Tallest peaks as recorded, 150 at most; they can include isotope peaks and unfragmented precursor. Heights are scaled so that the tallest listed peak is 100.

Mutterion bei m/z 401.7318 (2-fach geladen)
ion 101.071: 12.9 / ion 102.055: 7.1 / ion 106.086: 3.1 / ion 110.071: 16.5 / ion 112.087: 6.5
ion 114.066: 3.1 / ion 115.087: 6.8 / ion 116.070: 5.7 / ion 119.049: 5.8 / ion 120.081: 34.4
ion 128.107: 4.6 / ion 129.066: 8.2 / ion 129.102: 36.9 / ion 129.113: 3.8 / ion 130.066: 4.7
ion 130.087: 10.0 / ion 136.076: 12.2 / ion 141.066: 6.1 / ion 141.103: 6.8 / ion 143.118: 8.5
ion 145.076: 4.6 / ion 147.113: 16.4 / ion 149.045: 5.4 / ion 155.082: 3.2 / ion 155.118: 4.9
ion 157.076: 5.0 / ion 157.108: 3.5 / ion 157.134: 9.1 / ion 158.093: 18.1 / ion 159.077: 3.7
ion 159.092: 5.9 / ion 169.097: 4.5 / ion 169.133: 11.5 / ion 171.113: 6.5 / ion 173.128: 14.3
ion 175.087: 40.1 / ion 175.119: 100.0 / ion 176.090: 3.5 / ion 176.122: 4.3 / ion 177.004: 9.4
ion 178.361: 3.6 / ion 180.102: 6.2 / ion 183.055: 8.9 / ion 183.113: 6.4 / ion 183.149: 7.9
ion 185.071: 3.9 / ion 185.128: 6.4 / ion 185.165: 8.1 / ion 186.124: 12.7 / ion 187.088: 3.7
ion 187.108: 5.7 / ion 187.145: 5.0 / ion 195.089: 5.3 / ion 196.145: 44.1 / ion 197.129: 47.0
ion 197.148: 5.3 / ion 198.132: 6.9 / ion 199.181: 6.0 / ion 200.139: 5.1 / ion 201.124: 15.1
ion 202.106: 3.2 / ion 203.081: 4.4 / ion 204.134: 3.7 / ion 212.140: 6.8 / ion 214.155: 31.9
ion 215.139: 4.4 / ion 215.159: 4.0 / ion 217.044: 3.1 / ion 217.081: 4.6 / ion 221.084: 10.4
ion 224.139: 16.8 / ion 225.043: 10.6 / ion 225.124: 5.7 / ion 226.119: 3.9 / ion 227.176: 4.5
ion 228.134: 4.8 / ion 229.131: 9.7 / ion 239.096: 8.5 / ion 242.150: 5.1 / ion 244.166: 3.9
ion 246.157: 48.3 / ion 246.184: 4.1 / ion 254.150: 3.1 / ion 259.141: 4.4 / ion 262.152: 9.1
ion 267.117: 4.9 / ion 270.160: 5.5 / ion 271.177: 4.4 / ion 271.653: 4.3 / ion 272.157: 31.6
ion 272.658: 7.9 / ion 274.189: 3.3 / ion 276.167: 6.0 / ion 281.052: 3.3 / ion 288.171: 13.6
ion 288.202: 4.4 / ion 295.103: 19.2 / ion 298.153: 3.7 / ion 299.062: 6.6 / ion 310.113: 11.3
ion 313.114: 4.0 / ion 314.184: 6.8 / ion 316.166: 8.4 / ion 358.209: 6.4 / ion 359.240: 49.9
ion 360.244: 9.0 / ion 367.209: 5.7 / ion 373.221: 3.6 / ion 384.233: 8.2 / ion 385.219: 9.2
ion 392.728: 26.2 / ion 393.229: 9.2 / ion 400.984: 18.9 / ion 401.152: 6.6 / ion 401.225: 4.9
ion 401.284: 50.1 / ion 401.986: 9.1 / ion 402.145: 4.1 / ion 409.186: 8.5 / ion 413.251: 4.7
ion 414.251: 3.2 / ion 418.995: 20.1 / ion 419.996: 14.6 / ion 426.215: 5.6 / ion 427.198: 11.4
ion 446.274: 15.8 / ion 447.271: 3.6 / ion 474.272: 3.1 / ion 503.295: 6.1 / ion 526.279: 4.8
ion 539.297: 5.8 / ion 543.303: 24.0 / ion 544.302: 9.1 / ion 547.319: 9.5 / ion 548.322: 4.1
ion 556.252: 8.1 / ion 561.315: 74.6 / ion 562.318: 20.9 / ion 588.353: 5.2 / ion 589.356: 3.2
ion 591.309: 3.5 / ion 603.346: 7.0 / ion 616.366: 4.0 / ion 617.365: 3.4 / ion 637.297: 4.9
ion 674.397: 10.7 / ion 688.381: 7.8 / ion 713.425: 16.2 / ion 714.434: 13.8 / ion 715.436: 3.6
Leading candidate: QLAMALR
Posterior probability: 85%
Other contenders: something else - 15%
Mods: none
Formula: C34H63N11O9S
Monoisotopic mass: 801.4531 Da
Error: -5.0 ppm
From protein: Polysaccharide biosynthesis protein (FXE67_03400, A0A8B5ZL06)
Residues: 157-163
Species: Vibrio cholerae
Explained peaks:
a1: 101.071
imm(R-NH3): 112.087
imm(R): 129.113
y1-H2O: 157.108
y1-NH3: 158.093
y1: 175.119
y1 iso1: 176.122
a2: 214.155
a2 iso1: 215.159
b2-H2O: 224.139
b2-NH3: 225.124
b2: 242.150
y2-NH3: 271.177
y2: 288.202
y3: 359.240
y3 iso1: 360.244
parent-H2O²⁺: 392.728
parent-H2O²⁺ iso1: 393.229
b4-H2O: 426.215
b4-NH3: 427.198
y5: 561.315
y5 iso1: 562.318
y6: 674.397

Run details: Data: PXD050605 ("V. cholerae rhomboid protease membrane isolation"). Taxon: Vibrio cholerae O1 biovar El Tor str. N16961. Recorded for this sample: strain: N16961; material: membrane fraction; fraction: gel band 10. Proteolysis was carried out with trypsin. Note that the instrument was Orbitrap Fusion Lumos.